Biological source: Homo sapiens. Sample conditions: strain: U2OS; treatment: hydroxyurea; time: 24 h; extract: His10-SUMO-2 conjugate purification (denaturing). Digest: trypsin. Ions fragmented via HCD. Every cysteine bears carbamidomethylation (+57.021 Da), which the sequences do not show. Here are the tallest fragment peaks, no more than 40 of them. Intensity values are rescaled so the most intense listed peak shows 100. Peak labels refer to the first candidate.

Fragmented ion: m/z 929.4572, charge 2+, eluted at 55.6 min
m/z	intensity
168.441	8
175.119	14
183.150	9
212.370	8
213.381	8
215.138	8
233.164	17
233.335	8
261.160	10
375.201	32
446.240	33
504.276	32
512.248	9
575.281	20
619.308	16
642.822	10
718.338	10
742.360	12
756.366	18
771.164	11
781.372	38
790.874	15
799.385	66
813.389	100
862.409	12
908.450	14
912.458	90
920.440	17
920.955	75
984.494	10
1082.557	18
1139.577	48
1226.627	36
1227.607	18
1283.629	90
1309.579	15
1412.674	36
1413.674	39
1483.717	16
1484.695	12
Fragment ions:
m/z 175.12: y1
m/z 504.28: y4
m/z 619.31: y5
m/z 756.37: y6
m/z 813.39: y7
m/z 912.46: y8
m/z 1082.56: y10
m/z 1139.58: y11
m/z 1226.63: y12
m/z 1283.63: y13
m/z 1412.67: y14
m/z 1483.72: y15
m/z 742.36: y15++
m/z 799.39: y16++
m/z 261.16: b2
m/z 375.20: b3
m/z 446.24: b4
m/z 575.28: b5
m/z 790.87: y16-NH3++
m/z 233.16: a2
m/z 920.44: prec-H2O++
m/z 920.96: prec-NH3++
m/z 1413.67: y14 isotope
Matches:
1. FLNAEGSGGIVGHDEISR - 0.99
PTMs: none; Mass error: -1.0 ppm; Intensity explained: 80%; Protein: Centromere protein C (CENPC, Q03188); Residues: 594-611; Observed mass: 1856.900 Da; Order not shown by the fragments: F1-L2, G9-I10, E15-S17